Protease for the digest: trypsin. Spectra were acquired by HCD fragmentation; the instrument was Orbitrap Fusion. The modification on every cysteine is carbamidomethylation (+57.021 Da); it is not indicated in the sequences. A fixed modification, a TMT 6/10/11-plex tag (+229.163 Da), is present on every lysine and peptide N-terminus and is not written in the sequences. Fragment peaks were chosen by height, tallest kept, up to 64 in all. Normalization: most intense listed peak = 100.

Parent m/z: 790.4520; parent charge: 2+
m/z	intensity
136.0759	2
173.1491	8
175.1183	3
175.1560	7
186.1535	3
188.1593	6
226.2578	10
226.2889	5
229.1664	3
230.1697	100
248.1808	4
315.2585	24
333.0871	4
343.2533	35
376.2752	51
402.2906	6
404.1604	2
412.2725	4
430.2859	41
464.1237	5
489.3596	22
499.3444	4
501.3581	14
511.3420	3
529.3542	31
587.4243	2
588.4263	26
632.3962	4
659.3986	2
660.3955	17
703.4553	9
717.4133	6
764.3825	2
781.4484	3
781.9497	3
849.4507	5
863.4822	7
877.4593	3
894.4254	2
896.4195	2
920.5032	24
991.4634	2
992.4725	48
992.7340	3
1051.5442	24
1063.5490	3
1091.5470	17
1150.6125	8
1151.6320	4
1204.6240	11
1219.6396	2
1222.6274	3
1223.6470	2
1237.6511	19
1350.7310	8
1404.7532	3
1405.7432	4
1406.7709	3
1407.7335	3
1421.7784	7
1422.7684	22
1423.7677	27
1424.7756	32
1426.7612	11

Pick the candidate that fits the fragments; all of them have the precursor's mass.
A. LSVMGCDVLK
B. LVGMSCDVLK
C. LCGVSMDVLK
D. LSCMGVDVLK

A

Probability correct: 0.99
Ion assignments: 376.2752 [y_1] | 489.3596 [y_2] | 588.4263 [y_3] | 703.4553 [y_4] | 863.4822 [y_5] | 920.5032 [y_6] | 1051.5442 [y_7] | 1150.6125 [y_8] | 1237.6511 [y_9] | 343.2533 [b_1] | 430.2859 [b_2] | 529.3542 [b_3] | 660.3955 [b_4] | 717.4133 [b_5] | 992.4725 [b_7] | 1091.5470 [b_8] | 1204.6240 [b_9] | 1219.6396 [y_9-H2O] | 412.2725 [b_2-H2O] | 511.3420 [b_3-H2O] | 315.2585 [a_1] | 402.2906 [a_2] | 501.3581 [a_3] | 632.3962 [a_4] | 1063.5490 [a_8] | 781.4484 [prec-H2O²⁺] | 333.0871 [internal GCD] | 464.1237 [internal MGCD] | 230.1697 [intact tag] | 781.9497 [prec-H2O²⁺ 13C]